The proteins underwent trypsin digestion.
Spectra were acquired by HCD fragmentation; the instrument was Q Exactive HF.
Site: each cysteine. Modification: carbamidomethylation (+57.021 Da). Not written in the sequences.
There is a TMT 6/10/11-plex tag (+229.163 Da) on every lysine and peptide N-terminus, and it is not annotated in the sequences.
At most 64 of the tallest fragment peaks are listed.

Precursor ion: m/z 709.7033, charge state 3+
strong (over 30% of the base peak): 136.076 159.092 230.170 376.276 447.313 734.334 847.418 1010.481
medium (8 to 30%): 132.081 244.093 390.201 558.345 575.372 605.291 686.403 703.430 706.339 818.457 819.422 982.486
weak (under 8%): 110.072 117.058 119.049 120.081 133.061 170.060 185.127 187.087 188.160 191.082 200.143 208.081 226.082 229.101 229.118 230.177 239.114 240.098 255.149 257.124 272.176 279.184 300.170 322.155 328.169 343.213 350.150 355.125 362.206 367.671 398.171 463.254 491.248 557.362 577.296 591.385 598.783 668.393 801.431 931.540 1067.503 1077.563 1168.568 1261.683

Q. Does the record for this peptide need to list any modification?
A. No, nothing to report.

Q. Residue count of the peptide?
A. The peptide has 13 residues.

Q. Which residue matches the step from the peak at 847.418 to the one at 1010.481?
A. Gap: 163.063 | Match: tyrosine (Y) | Residue mass: 163.063

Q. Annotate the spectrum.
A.
m/z 136.08: imm(Y)
m/z 159.09: imm(W)
m/z 226.08: int. NE-H2O
m/z 229.12: int. LD
m/z 230.17: intact tag
m/z 244.09: int. NE
m/z 257.12: int. QQ
m/z 272.18: int. WL-CO
m/z 300.17: int. WL
m/z 322.16: int. YW-CO
m/z 350.15: int. YW
m/z 362.21: a1
m/z 376.28: y1
m/z 390.20: b1
m/z 447.31: y2
m/z 463.25: a2
m/z 491.25: b2
m/z 557.36: y3-H2O
m/z 558.35: y3-NH3
m/z 575.37: y3
m/z 577.30: a3
m/z 605.29: b3
m/z 686.40: y4-NH3
m/z 703.43: y4
m/z 706.34: a4
m/z 734.33: b4
m/z 801.43: y5-NH3
m/z 818.46: y5
m/z 819.42: a5
m/z 847.42: b5
m/z 931.54: y6
m/z 982.49: a6
m/z 1010.48: b6

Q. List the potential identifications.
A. CTNELYWLDQQAK
Assignment confidence: 99%
Not ruled out: none

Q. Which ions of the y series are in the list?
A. y1, y2, y3, y4, y5 and y6.

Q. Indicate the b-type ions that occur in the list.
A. b1, b2, b3, b4, b5 and b6.

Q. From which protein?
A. Periplakin (PPL, O60437), residues 222 to 234.